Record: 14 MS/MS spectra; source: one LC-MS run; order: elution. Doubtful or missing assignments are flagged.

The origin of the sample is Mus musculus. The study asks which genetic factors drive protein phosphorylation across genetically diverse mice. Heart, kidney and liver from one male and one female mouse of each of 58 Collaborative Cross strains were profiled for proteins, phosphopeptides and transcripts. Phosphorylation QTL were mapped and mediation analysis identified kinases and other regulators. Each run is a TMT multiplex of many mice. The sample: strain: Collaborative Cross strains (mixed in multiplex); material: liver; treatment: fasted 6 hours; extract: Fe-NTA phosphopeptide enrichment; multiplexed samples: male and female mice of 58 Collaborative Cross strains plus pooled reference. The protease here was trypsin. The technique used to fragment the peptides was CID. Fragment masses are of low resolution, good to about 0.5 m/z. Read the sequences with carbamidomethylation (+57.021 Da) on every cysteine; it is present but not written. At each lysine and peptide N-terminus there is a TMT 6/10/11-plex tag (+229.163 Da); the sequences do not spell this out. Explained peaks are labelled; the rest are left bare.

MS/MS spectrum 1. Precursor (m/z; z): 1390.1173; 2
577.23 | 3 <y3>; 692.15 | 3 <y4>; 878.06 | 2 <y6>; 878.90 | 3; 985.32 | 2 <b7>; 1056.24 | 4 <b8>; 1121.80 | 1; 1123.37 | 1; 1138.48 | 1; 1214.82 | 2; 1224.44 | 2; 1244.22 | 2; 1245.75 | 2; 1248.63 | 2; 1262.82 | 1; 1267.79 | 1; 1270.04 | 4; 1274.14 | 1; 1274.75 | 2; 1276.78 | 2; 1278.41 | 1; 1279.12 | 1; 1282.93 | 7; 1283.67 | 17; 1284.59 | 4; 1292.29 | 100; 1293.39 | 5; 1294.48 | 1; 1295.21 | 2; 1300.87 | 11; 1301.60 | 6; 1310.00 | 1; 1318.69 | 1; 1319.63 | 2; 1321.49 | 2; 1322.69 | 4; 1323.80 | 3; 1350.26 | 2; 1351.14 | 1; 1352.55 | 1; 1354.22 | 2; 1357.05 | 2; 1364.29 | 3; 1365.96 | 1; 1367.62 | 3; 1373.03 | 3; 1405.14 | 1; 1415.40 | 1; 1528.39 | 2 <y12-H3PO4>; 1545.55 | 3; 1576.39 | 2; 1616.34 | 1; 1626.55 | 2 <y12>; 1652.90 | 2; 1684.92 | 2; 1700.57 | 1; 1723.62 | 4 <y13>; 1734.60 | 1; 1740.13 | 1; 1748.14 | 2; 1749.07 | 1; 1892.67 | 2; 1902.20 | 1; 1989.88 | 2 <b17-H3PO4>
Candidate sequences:
1. TARPNSEAPLS(ph)GS(ph)EDADDSNK, 85%
Observed mass: 2778.220 Da

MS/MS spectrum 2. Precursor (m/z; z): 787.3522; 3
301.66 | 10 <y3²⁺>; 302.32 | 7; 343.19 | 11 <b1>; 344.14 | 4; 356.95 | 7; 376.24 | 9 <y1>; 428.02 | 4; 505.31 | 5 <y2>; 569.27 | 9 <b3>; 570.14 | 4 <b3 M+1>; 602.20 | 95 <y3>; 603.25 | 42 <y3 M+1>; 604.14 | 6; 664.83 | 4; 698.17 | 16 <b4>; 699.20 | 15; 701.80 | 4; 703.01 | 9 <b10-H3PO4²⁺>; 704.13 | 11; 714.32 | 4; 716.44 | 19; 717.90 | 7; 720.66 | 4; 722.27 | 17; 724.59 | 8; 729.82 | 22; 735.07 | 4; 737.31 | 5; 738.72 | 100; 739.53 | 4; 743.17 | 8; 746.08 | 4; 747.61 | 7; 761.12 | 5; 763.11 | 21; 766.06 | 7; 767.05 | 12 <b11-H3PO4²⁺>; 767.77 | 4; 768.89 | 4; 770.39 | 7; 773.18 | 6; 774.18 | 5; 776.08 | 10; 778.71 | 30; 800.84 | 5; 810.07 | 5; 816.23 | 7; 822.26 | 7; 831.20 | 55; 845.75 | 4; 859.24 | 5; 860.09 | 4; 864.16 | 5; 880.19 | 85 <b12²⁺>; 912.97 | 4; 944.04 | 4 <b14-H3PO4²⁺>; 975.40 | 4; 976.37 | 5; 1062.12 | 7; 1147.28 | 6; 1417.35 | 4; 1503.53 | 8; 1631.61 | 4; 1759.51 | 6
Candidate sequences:
1. LPEEPS(ph)S(ph)EDEQQPEK, 99%
Observed mass: 2359.035 Da

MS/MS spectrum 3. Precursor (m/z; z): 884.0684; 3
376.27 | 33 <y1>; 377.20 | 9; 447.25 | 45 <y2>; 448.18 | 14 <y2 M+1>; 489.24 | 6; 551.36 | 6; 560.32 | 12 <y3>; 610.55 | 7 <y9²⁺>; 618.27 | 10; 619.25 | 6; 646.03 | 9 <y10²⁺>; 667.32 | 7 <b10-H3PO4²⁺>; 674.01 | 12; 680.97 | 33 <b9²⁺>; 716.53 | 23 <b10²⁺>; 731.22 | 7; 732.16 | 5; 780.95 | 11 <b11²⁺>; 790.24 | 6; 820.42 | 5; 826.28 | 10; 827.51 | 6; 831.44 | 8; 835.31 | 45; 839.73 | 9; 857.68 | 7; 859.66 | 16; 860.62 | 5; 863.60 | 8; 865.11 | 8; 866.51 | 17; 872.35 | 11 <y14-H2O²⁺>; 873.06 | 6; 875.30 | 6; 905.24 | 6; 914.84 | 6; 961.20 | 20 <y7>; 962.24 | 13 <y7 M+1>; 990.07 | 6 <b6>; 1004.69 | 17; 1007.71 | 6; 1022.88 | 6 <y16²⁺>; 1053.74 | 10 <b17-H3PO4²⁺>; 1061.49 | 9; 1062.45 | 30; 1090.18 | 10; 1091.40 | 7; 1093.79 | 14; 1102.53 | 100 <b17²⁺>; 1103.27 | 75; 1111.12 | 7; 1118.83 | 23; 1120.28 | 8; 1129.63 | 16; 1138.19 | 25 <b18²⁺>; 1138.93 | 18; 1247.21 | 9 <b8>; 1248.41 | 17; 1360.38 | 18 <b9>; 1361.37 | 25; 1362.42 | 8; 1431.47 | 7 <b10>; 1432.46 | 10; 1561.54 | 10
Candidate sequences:
1. FDDS(ph)DTEQIAEEGDDNLAK, 70%
2. FDDSDT(ph)EQIAEEGDDNLAK, 30%
The doubt is over which residue is modified.
Observed mass: 2649.183 Da

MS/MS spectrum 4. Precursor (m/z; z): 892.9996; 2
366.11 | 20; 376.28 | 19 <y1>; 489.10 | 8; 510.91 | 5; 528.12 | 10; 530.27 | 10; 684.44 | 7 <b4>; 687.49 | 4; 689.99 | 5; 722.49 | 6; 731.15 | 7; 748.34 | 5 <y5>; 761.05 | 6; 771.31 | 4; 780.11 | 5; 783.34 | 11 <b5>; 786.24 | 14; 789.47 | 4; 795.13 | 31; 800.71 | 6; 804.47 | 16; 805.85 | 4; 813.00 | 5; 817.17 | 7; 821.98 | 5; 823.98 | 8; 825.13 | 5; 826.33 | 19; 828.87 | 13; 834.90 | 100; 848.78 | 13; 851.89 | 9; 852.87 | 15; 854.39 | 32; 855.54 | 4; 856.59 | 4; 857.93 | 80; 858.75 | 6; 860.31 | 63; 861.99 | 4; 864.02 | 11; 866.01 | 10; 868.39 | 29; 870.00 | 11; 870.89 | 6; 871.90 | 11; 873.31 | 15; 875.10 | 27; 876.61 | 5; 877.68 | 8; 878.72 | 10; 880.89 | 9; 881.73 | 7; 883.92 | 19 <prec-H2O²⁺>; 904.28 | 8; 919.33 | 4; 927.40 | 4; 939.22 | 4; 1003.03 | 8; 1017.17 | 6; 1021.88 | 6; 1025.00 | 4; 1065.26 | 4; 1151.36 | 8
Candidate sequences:
1. NLNLVSS(ph)TASIK, 50%
2. NLNLVS(ph)STASIK, 20%
3. NLNLVSSTAS(ph)IK, 10%
4. NLNLVSST(ph)ASIK, 5%
The doubt is over which residue is modified.
Observed mass: 1783.985 Da

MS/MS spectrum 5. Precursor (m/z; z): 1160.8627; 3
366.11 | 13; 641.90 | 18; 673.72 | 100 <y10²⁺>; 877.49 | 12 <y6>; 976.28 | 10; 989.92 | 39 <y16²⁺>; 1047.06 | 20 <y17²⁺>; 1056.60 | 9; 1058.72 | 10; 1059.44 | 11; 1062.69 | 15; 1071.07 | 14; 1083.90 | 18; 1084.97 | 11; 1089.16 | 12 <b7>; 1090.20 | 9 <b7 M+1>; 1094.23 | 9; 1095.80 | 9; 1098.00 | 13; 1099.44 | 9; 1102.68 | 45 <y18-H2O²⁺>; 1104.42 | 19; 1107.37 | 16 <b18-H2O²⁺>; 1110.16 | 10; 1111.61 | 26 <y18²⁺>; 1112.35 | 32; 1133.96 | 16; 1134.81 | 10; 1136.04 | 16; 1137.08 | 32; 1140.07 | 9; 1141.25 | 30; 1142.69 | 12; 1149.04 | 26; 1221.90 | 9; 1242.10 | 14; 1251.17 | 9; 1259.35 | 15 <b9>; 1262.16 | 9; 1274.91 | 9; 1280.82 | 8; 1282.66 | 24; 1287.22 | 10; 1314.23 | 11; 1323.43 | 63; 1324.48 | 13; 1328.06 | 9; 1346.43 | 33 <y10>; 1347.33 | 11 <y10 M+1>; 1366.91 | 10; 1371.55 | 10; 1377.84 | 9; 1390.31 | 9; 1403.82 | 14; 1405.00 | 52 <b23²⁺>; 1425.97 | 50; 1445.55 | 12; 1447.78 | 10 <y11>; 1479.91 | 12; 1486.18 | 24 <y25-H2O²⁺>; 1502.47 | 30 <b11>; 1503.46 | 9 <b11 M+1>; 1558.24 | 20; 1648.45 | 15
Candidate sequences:
1. M(ox)DSS(ph)NTQGIENPGFETTPPFQGM(ox)PEAK, 35%
2. M(ox)DS(ph)SNTQGIENPGFETTPPFQGM(ox)PEAK, 35%
3. M(ox)DSSNT(ph)QGIENPGFETTPPFQGM(ox)PEAK, 15%
The doubt is over which residue is modified.
Observed mass: 3479.566 Da

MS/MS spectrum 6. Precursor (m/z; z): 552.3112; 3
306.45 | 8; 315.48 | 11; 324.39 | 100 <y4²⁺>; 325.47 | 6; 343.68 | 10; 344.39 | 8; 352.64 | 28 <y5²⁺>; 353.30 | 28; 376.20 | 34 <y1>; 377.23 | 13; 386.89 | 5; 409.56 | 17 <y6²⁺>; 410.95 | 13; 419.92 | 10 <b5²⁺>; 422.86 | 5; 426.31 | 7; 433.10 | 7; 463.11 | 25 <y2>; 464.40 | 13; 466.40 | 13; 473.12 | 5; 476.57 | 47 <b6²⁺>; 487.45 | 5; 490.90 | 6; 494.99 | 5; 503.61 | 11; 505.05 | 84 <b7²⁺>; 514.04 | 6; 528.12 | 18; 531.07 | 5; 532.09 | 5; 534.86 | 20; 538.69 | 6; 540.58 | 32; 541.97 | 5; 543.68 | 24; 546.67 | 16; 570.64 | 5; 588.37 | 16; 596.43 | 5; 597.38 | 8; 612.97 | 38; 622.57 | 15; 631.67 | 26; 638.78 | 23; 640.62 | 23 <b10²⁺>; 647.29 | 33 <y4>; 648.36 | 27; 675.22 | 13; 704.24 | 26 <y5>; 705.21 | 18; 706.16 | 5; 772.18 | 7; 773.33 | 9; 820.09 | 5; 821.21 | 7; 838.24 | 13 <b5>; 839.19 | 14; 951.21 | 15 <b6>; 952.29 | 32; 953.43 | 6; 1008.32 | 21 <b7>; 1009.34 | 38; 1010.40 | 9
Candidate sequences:
1. S(ph)LQSLLGPSSK, 65%
2. SLQS(ph)LLGPSSK, 35%
The doubt is over which residue is modified.
Observed mass: 1653.912 Da

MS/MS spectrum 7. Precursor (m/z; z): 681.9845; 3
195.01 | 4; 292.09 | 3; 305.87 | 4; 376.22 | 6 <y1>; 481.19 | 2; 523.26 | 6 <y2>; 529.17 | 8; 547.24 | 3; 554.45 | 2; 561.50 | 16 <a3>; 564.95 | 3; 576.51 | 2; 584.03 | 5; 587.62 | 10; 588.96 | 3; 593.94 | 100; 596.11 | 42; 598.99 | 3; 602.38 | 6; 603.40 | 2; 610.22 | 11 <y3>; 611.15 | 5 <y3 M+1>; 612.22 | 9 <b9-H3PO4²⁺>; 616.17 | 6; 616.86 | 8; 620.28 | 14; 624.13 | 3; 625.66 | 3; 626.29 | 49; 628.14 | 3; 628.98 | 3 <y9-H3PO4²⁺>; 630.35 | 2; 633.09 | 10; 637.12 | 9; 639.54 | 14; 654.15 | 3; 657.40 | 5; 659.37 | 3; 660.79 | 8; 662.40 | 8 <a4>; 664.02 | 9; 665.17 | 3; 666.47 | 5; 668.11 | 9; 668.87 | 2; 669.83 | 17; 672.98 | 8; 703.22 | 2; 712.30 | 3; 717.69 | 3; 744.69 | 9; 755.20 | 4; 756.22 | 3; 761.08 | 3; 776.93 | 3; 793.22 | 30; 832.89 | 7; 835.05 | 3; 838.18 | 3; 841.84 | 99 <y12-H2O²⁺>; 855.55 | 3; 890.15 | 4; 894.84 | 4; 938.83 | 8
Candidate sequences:
1. NNMTAS(ph)MFDLSM(ox)K, 80%
2. NNMT(ph)ASMFDLSM(ox)K, 20%
The doubt is over which residue is modified.
Observed mass: 2042.932 Da

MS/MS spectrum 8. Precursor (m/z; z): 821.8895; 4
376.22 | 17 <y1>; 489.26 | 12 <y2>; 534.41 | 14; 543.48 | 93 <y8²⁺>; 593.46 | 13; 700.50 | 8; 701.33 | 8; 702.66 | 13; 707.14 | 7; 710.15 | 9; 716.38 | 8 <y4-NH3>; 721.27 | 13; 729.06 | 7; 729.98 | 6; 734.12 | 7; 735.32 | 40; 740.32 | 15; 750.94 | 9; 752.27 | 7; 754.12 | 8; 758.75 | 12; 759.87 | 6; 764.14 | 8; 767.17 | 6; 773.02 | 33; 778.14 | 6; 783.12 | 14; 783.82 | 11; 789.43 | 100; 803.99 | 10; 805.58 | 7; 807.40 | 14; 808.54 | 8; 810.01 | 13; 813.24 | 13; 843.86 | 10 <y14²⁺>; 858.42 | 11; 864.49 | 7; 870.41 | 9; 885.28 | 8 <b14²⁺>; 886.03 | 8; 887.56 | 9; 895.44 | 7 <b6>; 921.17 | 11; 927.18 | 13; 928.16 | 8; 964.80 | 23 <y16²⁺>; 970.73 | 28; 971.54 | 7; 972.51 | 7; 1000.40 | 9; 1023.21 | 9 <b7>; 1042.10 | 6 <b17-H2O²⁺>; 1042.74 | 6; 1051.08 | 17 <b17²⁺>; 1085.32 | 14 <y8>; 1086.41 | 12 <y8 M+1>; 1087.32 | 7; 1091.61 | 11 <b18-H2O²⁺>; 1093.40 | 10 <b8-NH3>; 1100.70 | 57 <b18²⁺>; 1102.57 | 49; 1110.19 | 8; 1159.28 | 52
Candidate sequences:
1. ASNS(ph)PEQSSCLEGLDSEVPGPTEDLK, 70%
2. AS(ph)NSPEQSSCLEGLDSEVPGPTEDLK, 15%
The doubt is over which residue is modified.
Observed mass: 3283.529 Da

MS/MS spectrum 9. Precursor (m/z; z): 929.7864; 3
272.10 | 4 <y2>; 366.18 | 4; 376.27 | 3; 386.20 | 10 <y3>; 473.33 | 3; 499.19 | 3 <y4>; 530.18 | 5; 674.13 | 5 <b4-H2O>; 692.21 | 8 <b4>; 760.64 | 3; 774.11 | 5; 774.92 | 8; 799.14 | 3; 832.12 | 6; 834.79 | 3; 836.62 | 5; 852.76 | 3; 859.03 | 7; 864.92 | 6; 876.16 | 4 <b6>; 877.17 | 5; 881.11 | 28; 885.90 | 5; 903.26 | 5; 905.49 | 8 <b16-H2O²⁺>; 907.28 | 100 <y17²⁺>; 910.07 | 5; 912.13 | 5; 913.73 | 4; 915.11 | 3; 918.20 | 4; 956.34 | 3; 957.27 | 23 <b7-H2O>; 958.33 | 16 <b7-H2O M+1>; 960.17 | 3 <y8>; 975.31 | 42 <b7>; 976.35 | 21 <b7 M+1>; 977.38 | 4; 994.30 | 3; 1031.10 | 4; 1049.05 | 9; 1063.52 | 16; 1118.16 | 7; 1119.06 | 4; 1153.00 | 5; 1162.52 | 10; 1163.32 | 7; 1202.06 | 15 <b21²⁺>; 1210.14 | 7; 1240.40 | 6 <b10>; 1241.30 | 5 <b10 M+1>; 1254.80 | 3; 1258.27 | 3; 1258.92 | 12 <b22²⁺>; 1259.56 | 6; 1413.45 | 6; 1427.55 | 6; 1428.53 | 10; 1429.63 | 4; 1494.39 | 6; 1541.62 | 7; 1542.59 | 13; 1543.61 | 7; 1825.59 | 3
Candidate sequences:
1. S(ph)PPTPSVPPAPCTASATCSLLNPR, 75%
2. SPPT(ph)PSVPPAPCTASATCSLLNPR, 15%
The doubt is over which residue is modified.
Observed mass: 2786.337 Da

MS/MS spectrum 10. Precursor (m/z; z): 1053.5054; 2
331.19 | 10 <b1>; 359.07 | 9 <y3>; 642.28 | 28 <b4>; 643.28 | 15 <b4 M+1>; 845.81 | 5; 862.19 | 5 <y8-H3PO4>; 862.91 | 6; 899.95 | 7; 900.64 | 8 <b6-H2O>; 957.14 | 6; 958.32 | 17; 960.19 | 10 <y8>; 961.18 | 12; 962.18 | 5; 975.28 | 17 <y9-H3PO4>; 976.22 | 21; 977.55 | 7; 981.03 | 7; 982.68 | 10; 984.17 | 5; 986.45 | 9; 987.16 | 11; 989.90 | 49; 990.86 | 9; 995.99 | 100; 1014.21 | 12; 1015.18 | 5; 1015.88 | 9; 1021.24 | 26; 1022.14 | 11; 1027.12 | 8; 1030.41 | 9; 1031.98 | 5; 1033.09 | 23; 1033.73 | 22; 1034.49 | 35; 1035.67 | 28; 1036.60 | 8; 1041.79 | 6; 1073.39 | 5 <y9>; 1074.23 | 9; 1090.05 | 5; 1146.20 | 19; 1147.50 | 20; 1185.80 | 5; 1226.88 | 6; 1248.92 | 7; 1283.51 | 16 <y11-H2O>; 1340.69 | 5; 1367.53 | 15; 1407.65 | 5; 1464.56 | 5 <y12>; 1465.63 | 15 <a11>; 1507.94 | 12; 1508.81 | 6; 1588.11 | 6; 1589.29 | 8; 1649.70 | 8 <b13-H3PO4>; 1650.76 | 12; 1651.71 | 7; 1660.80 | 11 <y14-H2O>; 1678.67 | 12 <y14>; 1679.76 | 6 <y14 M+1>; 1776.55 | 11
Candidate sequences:
1. TPVDYIDLPYSSS(ph)PSR, 45%
2. TPVDYIDLPYS(ph)SSPSR, 30%
3. TPVDYIDLPYSS(ph)SPSR, 20%
The doubt is over which residue is modified.
Observed mass: 2104.996 Da

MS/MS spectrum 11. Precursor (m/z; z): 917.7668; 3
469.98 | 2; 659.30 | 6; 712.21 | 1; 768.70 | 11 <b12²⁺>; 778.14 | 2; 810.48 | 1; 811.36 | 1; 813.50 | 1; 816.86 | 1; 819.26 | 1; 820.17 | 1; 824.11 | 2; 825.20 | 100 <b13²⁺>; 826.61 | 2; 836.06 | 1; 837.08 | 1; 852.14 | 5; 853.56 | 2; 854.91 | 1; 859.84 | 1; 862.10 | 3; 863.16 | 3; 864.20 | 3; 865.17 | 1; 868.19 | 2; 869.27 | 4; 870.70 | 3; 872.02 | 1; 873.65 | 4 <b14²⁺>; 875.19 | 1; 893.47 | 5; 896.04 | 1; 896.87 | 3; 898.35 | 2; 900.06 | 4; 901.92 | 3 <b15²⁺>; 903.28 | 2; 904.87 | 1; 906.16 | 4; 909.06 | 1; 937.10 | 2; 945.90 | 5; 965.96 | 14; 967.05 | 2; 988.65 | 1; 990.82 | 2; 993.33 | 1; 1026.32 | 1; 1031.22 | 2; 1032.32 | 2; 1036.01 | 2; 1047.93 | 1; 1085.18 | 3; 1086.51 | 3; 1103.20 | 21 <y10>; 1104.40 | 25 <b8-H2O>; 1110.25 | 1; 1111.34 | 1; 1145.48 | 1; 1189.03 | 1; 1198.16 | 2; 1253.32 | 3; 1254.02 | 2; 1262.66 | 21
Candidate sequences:
1. MLSHDPDPNGELLPGSPT(ph)PEEPI, 45%
2. MLSHDPDPNGELLPGS(ph)PTPEEPI, 45%
The doubt is over which residue is modified.
Observed mass: 2750.279 Da

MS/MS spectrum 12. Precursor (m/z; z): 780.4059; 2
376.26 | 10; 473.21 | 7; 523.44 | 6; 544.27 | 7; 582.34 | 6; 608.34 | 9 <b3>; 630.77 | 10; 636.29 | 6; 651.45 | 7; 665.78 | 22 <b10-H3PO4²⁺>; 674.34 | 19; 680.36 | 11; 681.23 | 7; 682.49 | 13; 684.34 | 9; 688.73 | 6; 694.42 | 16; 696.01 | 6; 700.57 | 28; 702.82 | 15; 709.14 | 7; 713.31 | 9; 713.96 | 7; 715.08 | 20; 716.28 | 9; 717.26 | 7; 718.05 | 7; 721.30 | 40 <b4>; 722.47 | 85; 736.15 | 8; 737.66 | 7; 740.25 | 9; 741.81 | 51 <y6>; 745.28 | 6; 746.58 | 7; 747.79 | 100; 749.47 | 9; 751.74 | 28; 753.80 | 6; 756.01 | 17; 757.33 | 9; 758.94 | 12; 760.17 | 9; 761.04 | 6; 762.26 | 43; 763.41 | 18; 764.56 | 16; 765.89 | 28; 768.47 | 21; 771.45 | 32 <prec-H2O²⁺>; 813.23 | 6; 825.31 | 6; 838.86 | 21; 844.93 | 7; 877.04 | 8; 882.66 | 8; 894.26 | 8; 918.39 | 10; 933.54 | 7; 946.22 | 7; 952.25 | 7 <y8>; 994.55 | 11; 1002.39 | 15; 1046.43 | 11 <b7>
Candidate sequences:
1. QHLLPDLSS(ph)QL, 50%
2. QHLLPDLS(ph)SQL, 45%
The doubt is over which residue is modified.
Observed mass: 1558.797 Da

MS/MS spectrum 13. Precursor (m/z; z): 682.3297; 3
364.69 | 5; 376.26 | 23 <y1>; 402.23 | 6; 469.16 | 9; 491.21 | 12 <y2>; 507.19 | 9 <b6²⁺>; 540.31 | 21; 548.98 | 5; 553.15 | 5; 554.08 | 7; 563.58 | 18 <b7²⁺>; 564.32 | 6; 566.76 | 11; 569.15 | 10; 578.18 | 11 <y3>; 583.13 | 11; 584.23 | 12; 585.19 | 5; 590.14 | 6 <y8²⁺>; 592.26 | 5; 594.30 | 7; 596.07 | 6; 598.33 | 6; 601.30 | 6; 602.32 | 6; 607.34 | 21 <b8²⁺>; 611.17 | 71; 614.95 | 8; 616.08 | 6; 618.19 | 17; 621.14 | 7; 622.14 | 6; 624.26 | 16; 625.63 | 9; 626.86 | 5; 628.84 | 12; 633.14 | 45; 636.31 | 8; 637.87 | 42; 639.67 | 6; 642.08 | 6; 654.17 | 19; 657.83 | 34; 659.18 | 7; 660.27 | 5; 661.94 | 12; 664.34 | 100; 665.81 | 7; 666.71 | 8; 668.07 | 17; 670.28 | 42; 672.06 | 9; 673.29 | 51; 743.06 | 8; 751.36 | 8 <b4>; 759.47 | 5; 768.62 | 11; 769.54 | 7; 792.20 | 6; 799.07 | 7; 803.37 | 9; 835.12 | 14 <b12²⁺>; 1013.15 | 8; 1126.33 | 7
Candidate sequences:
1. LM(ox)FNDFLSS(ph)SSDK, 55%
2. LM(ox)FNDFLSSS(ph)SDK, 20%
3. LM(ox)FNDFLSSSS(ph)DK, 10%
4. LM(ox)FNDFLS(ph)SSSDK, 5%
The doubt is over which residue is modified.
Observed mass: 2043.967 Da

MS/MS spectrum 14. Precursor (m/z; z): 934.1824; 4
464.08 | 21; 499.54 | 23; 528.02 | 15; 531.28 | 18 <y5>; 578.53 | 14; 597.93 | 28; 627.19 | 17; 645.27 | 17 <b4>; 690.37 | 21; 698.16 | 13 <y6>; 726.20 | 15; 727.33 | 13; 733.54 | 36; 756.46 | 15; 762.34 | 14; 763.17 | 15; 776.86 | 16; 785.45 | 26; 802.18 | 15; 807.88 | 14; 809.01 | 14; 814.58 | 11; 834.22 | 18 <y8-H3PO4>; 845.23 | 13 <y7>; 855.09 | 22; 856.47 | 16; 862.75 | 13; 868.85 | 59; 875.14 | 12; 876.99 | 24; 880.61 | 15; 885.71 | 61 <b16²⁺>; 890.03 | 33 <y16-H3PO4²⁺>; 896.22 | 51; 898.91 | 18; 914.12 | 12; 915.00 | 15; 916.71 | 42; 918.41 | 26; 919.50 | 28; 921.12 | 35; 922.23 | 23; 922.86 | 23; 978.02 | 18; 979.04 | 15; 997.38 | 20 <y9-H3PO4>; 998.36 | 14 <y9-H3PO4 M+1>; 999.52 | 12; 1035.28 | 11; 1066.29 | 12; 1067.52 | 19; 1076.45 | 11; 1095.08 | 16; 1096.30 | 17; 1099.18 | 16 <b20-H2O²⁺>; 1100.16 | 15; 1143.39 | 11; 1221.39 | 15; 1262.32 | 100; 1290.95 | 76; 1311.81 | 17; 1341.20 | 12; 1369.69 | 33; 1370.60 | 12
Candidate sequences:
1. VSQTPIAAGTGPNFSLSDLESSSYYSM(ox)S(ph)PGAMR, 80%
Observed mass: 3732.700 Da